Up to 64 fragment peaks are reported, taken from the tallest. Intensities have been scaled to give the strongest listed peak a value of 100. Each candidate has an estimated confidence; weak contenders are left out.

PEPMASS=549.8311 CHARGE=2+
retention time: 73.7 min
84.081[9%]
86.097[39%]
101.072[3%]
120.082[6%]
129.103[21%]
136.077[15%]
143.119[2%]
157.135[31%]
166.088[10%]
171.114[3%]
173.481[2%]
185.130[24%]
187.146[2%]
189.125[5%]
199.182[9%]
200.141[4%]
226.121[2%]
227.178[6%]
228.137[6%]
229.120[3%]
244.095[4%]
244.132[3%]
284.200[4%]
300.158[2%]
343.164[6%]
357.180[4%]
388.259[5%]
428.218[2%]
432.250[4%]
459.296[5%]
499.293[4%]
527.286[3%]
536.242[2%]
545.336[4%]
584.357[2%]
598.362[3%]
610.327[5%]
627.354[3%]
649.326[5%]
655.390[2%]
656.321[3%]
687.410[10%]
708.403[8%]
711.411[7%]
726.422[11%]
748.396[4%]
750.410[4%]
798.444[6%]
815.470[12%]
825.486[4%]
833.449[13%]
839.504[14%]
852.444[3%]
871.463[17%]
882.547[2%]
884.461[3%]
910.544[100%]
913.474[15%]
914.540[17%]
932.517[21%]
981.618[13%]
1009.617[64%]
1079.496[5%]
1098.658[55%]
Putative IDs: {"ALVQDLAKAVA": 0.99}
Calculated monoisotopic mass: 1097.6445 Da; Mass error: +2.9 ppm; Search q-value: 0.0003; From protein: G2/mitotic-specific cyclin-B1 (CCNB1, P14635); Species: Homo sapiens; Order not shown by the fragments: A1-L2
Fragment ions:
189.13  y2
388.26  y4
459.30  y5
687.41  y7
815.47  y8
914.54  y9
185.13  b2
284.20  b3
527.29  b5
711.41  b7
839.50  b8
910.54  b9
1009.62  b10
171.11  y2-18
798.44  y8-17
157.14  a2
499.29  a5
882.55  a9
981.62  a10
1098.66  precursor
200.14  internal-AK
228.14  internal-VQ
229.12  internal-DL
244.10  internal-QD
300.16  internal-DLA
343.16  internal-VQD
357.18  internal-QDL
428.22  internal-QDLA
84.08  Imm-K-17
86.10  Imm-L/I
101.07  Imm-Q
Probably mixed in: ALYEDKIVF, charge 2, m/z 549.30; its peaks: y1 166.09, y6 750.41, b7 833.45, y7 913.47, b8 932.52

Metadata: This sample is of Homo sapiens origin. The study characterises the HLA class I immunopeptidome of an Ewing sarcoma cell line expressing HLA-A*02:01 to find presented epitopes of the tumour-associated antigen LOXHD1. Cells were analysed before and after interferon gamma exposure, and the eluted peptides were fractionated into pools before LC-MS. Experimental condition: run type: fraction series; strain: SK-N-MC expressing HLA-A*02:01; material: cells; health: Ewing sarcoma; treatment: untreated; extract: HLA class I peptides (bb7.2 immunoprecipitation); fraction: 6. Note that the peptides were measured with no protease digestion. MS/MS acquired on Orbitrap Fusion.